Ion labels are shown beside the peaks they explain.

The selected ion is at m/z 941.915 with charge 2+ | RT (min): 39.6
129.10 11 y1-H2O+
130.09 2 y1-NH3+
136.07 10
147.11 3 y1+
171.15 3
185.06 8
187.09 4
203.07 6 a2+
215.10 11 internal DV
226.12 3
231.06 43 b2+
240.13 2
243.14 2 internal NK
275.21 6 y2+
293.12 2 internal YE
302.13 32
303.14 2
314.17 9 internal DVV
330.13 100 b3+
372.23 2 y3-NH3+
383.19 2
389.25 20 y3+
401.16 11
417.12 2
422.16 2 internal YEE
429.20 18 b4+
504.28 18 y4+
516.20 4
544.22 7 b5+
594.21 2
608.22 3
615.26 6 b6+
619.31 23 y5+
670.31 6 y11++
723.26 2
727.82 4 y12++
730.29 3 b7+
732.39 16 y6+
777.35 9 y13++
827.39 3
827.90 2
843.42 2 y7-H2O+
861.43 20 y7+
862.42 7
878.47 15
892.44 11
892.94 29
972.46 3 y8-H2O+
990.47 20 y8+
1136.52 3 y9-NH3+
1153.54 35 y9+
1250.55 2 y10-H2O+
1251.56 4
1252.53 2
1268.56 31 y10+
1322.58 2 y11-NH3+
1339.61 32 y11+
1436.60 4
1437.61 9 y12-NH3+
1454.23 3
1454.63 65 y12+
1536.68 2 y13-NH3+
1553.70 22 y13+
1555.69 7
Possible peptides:
#1 DDVVDADYEEIDDNKK, 99%
Modified residues: none | Formula: C78H119N19O35 | Share of listed intensity explained: 77% | Cleavages seen: 14 of 15 | Protein match: Chaperone protein DnaK (dnaK, Q57AD7) | Neutral mass: 1881.815 Da

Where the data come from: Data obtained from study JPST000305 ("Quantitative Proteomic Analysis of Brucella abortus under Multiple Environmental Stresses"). The sample originates from Brucella abortus. Conditions of this sample: strain: 104-M; material: cells. Digested with trypsin. Analysis was carried out on Q Exactive.